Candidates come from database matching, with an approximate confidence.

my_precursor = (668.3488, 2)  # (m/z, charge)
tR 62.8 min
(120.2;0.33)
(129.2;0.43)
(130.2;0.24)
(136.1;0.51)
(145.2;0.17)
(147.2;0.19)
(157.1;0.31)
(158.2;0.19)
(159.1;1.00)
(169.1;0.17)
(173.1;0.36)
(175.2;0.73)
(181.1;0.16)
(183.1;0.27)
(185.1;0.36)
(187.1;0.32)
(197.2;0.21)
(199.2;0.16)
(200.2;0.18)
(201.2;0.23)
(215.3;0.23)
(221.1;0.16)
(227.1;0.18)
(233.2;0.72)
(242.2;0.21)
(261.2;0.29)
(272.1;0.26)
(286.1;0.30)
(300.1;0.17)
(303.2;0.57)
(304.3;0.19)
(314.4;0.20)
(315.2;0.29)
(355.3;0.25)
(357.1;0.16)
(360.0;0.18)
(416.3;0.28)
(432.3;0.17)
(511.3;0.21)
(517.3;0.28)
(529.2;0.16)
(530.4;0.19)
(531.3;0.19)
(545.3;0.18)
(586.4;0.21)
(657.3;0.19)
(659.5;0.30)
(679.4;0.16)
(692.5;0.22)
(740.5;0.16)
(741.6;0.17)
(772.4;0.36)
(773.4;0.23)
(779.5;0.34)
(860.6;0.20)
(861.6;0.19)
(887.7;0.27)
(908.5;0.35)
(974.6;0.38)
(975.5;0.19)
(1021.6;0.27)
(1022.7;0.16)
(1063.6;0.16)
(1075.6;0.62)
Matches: {"FLTSDLNELQR": "99%"}
Modified residues: none
Chemical formula: C58H94N16O20
Calculated monoisotopic mass: 1334.6830 Da
Mass error: +0.0 ppm
Cleavages seen: 8 of 10
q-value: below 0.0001
Protein's organism: Mycolicibacterium smegmatis
Precursor neutral mass: 1334.683 Da
Residues the ladder does not order: F1-L2, L6-N7
Peak labels:
m/z 157.1: y1-H2O
m/z 175.2: y1
m/z 233.2: a2
m/z 261.2: b2
m/z 303.2: y2
m/z 416.3: y3
m/z 545.3: y4
m/z 772.4: y6
m/z 887.7: y7
m/z 974.6: y8
m/z 975.5: y8 iso1
m/z 1075.6: y9

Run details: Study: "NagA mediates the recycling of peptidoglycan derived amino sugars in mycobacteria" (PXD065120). The sample was taken from Mycolicibacterium smegmatis. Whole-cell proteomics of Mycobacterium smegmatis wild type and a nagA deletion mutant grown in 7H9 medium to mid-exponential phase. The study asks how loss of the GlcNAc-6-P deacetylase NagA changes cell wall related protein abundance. Recorded for this sample: material: whole cells; medium: Middlebrook 7H9; time: mid-exponential phase (OD600 0.8); genotype: wild type. Digested with trypsin. Run on Orbitrap Fusion. Fragments were measured at unit resolution, so match them within 0.5 m/z.